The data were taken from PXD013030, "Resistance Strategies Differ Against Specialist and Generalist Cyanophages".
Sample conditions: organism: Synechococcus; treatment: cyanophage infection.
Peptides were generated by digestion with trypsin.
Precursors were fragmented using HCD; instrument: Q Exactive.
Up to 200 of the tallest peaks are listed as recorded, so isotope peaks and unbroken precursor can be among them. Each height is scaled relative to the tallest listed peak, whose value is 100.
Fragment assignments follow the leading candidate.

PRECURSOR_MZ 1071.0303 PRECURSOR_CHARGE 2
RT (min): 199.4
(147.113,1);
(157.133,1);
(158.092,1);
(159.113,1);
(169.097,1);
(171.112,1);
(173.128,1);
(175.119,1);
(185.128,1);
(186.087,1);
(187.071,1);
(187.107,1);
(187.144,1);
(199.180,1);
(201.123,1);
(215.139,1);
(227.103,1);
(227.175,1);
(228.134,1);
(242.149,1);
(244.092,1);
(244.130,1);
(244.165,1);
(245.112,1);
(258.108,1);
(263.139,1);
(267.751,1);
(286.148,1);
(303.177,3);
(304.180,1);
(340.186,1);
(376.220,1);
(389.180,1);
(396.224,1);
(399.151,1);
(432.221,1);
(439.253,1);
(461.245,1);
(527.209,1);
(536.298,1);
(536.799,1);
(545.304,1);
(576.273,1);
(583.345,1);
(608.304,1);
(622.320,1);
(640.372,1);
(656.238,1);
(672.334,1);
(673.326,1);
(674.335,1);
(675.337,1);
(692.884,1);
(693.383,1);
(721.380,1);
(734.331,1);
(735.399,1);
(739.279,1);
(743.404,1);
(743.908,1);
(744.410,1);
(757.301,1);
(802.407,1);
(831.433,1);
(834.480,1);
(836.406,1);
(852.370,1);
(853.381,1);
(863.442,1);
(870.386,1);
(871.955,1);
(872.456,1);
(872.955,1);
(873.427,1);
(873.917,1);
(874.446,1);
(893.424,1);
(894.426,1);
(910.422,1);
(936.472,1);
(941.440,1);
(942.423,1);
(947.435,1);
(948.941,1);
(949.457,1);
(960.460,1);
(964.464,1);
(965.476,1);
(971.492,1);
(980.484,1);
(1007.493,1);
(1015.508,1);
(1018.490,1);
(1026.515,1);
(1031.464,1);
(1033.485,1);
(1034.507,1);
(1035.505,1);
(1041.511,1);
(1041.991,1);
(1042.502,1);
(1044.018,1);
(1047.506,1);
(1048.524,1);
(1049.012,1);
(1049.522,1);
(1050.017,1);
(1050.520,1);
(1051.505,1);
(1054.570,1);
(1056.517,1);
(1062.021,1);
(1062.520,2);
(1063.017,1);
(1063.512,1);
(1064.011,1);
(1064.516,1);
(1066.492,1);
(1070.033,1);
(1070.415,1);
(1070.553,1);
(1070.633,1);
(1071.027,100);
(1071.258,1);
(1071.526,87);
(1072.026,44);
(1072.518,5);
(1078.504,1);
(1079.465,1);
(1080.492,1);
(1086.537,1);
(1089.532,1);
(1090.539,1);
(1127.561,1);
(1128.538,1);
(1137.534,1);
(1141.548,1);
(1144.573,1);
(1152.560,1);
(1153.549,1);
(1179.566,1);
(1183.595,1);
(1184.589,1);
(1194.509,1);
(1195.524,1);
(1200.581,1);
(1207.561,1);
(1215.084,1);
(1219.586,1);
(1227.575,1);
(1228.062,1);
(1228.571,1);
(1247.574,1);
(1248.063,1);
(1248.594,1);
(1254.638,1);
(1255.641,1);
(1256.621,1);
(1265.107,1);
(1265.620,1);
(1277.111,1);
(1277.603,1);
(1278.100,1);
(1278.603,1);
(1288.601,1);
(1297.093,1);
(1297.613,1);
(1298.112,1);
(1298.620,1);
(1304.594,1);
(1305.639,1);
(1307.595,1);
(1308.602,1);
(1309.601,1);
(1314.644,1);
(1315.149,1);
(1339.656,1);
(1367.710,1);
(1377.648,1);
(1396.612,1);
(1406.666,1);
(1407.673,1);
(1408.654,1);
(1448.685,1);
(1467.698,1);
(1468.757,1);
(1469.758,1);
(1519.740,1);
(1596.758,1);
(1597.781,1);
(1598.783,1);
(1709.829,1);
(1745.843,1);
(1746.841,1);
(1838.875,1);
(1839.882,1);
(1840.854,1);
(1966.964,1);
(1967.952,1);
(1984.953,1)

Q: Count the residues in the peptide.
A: Peptide length = 18 residues.

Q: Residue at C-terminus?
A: Arginine (R)

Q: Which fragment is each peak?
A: y1 at 175.119; y2 at 303.177; y3 at 432.221; y4 at 545.304; y6 at 802.407; y11(2+) at 692.884; y12(2+) at 743.404; y14(2+) at 871.955; y15(2+) at 936.472; y17(2+) at 1015.508; b4 at 399.151; b5 at 527.209; b7 at 757.301; b8 at 870.386; b12 at 1339.656; b13 at 1467.698; b14 at 1596.758; b15 at 1709.829; b16 at 1838.875; b17 at 1966.964; y1-17 at 158.092; y2-17 at 286.148; y8-17 at 1054.570; y9-17 at 1183.595; y10-17 at 1254.638; y11-17 at 1367.710; y12-17 at 1468.757; y14-17(2+) at 863.442; y16-17(2+) at 971.492; b7-18 at 739.279; b8-18 at 852.370; p-18(2+) at 1062.021; p(2+) at 1071.027; internal-LA-28 at 157.133; internal-LA at 185.128; internal-TL-28 at 187.144; internal-TL at 215.139; internal-EQ at 258.108; y2+i at 304.180; y12(2+)+i at 743.908; y12(2+)+2i at 744.410; y14(2+)+i at 872.456; y14(2+)+2i at 872.955; p-18(2+)+i at 1062.520; p-18(2+)+2i at 1063.017; p-18(2+)+3i at 1063.512; p(2+)+i at 1071.526; p(2+)+2i at 1072.026; p(2+)+3i at 1072.518; y9-17+i at 1184.589; y10-17+i at 1255.641; y12-17+i at 1469.758; b16+i at 1839.882; b17+i at 1967.952

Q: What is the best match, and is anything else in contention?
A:
1) [Gln->pyro-Glu]-QASEQETLAELRQELEQR | very high

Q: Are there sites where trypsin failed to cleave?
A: Yes, 1: after R12.

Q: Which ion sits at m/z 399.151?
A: m/z 399.151 is labelled b4, which refers to the first 4 residues (QASE), charge 1+.

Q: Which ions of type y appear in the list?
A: y1, y2, y3, y4, y6, y11, y12, y14, y15 and y17.